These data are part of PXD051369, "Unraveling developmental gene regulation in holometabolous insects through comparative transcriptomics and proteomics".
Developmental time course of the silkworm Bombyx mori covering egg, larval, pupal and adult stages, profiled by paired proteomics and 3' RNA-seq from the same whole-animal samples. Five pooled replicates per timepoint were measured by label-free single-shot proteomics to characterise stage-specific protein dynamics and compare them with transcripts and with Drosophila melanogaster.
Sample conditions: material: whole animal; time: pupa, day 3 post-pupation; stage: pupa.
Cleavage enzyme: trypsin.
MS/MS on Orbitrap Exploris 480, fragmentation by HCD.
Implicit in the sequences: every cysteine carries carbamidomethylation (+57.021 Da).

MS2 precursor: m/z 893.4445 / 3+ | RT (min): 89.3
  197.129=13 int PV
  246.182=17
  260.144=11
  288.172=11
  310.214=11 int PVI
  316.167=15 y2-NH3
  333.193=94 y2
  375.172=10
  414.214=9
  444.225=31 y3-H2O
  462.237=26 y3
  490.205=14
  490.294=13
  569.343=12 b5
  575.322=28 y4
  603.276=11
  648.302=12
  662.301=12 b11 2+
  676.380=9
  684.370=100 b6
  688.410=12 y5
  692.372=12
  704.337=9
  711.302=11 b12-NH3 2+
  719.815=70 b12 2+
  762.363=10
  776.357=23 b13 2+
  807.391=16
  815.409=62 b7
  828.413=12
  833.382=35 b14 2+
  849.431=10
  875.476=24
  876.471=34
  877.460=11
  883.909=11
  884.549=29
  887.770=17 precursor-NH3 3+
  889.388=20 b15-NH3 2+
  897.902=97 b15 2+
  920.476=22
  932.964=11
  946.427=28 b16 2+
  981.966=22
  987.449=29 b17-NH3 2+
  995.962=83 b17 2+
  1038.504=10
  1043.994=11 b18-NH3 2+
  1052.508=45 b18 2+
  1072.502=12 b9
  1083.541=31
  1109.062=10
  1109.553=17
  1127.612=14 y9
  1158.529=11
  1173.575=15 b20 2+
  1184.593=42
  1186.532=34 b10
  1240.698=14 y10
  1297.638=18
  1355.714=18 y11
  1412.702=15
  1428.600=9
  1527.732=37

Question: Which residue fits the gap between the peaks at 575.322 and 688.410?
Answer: Subtraction gives 113.088, which matches the residue mass of leucine or isoleucine (L/I) (113.084).

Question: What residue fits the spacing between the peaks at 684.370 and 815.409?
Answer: Gap: 131.039 | Match: methionine (M) | Residue mass: 131.040

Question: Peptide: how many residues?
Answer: 22 residues.

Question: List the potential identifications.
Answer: LREAVDMPCNHDLNEPVIIEWK
How sure: 0.99
Not ruled out: none found

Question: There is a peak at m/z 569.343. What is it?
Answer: That peak, m/z 569.343, is b5: the first 5 residues (LREAV), charge 1+.

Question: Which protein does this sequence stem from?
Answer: Hemolin (A0A8R2R804), residues 3445 to 3466 (shared; other genes: 9).

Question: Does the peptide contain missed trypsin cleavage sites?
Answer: 1 left uncut: after R2.

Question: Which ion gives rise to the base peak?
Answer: m/z 684.370 is identified as b6, representing the first 6 residues (LREAVD), charge 1+.